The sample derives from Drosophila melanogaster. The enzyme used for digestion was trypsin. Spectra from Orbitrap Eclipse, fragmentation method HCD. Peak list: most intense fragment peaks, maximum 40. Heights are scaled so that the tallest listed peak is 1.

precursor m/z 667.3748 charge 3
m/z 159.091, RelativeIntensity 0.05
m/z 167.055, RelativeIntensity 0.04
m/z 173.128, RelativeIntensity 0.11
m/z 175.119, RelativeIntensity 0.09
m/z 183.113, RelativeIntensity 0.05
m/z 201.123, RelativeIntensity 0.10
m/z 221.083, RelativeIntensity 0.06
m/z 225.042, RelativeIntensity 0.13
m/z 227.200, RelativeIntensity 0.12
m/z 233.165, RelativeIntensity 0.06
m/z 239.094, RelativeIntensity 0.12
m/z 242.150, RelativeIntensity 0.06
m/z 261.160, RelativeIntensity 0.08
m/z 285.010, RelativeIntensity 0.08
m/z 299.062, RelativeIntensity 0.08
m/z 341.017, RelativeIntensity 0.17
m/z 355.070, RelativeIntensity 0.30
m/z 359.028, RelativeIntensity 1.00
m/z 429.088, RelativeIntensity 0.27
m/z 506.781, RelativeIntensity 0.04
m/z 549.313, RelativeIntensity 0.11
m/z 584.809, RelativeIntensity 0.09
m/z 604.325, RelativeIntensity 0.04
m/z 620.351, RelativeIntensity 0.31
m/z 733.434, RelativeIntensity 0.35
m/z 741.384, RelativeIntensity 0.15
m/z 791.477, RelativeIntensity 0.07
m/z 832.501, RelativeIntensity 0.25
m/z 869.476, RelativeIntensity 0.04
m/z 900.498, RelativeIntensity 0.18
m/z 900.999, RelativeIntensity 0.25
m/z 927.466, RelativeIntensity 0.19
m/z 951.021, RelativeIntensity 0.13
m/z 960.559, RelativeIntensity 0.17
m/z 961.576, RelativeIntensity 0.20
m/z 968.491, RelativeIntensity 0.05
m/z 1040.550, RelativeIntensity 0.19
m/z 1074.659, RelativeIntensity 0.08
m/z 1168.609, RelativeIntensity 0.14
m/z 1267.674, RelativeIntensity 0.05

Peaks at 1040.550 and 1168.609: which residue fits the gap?
The residue mass of glutamine (Q) is 128.059, which matches the gap of 128.059.

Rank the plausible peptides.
{"VTATRPDWLQVLAQFVR": 0.99}

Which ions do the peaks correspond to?
159.09 Imm-W | 173.13 a2 | 175.12 y1 | 183.11 b2-H2O | 201.12 b2 | 242.15 int(LQ) | 549.31 y4 | 584.81 b10²⁺ | 620.35 y5 | 733.43 y6 | 741.38 b7 | 832.50 y7 | 900.50 y15²⁺ | 901.00 y15²⁺+i | 927.47 b8 | 951.02 y16²⁺ | 960.56 y8 | 1040.55 b9 | 1168.61 b10 | 1267.67 b11

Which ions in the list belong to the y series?
y1, y4, y5, y6, y7, y8, y15 and y16.